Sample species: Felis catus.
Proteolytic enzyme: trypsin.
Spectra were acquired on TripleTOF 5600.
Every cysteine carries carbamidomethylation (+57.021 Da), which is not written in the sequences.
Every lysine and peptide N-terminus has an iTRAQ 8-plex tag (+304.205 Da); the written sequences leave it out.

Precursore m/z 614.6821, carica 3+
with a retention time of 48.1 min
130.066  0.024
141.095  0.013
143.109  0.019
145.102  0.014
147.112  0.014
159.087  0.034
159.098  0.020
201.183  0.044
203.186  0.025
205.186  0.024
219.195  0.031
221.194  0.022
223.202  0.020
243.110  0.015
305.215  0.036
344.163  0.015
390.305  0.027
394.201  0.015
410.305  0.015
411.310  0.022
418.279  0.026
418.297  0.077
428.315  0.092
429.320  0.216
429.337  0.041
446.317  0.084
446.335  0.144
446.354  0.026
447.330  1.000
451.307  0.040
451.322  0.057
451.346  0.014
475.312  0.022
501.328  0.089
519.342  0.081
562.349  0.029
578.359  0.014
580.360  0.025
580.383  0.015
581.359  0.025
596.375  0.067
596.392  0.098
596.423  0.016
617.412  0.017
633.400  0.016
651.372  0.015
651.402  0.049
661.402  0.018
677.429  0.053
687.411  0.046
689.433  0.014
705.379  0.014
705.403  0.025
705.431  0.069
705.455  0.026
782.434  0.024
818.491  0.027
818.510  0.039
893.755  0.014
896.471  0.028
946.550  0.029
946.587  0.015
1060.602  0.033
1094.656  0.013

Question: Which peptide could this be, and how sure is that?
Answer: LTWLQNMAEK
Probability: 99%
Other contenders: none close

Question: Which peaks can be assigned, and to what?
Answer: 501.328 [b2-H2O], 519.342 [b2], 418.297 [b1], 705.431 [b3], 451.322 [y1], 677.429 [a3], 651.402 [y3], 687.411 [b3-H2O], 818.510 [b4], 305.215 [whole tag], 1060.602 [b6], 562.349 [y2-H2O], 946.550 [b5], 896.471 [y5], 390.305 [a1], 580.360 [y2], 782.434 [y4]

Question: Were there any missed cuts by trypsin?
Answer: Missed sites: 0.